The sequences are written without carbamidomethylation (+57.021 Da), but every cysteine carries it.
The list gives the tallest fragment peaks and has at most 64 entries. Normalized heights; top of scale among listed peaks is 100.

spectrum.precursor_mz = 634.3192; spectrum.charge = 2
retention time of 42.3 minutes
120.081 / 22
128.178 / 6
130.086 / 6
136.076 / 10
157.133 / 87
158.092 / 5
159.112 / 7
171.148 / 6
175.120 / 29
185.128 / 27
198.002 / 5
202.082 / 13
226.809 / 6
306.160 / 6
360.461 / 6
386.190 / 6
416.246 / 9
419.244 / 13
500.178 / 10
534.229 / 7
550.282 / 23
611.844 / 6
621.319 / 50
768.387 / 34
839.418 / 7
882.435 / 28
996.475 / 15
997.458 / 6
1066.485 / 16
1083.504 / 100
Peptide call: AISNNFAMLMR
Match confidence: confident
Modified residues: none
Chemical formula: C54H90N16O15S2
Protein: Beta-xylosidase alpha-L-arabinofuranosidase 2-like (OLEA9_A062204, A0A8S0P6X0)
Protein positions: 358-368
Observed mass: 1266.624 Da
Ions assigned: 120.08 imm F; 157.13 a(2); 158.09 y(1)-NH3; 175.12 y(1); 185.13 b(2); 202.08 internal SN; 306.16 y(2); 419.24 y(3); 550.28 y(4); 621.32 y(5); 768.39 y(6); 882.44 y(7); 996.48 y(8); 1066.49 y(9)-NH3; 1083.50 y(9)

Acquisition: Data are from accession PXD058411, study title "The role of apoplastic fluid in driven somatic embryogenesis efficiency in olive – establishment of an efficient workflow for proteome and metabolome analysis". Organism of origin: Olea europaea subsp. europaea. Conditions of this sample: strain: cultivar Galega vulgar, embryogenic line; material: conditioned culture medium (secretome). Proteins were digested with trypsin. Acquisition instrument: Orbitrap Exploris 240.